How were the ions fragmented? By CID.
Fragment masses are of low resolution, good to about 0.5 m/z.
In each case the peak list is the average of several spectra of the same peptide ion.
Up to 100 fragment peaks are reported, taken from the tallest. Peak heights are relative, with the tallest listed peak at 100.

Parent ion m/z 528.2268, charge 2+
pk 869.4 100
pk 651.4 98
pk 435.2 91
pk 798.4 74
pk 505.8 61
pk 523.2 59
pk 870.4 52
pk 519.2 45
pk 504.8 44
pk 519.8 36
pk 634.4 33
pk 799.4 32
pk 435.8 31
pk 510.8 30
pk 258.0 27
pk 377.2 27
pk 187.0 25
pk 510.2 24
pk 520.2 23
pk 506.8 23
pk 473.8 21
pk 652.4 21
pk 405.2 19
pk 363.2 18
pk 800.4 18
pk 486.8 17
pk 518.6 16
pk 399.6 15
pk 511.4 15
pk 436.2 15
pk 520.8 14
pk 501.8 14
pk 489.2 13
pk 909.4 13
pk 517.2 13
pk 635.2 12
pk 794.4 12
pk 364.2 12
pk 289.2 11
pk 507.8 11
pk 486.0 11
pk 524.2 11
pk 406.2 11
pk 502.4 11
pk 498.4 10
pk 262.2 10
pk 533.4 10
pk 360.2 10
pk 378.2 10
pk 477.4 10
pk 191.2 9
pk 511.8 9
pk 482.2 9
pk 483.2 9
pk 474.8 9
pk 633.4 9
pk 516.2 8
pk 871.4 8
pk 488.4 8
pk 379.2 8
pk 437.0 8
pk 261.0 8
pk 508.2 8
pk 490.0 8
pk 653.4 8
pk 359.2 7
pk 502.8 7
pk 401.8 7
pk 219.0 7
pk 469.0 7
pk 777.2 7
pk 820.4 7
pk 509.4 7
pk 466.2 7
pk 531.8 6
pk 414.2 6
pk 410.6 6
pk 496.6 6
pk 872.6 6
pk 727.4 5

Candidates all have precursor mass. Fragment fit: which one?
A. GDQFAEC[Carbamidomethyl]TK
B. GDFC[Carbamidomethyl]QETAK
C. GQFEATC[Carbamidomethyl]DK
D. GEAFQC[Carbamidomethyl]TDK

GEAFQC[Carbamidomethyl]TDK, candidate D.

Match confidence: secure, 99%
What each peak is: [(187.0, "b2"), (258.0, "b3"), (262.2, "y2"), (363.2, "y3"), (377.2, "a4"), (405.2, "b4"), (435.2, "y7^2"), (516.2, "b5-NH3"), (519.2, "precursor-H2O^2"), (523.2, "y4"), (524.2, "y4 13C"), (651.4, "y5"), (652.4, "y5 13C"), (794.4, "b7"), (798.4, "y6"), (799.4, "y6 13C"), (869.4, "y7"), (870.4, "y7 13C"), (909.4, "b8")]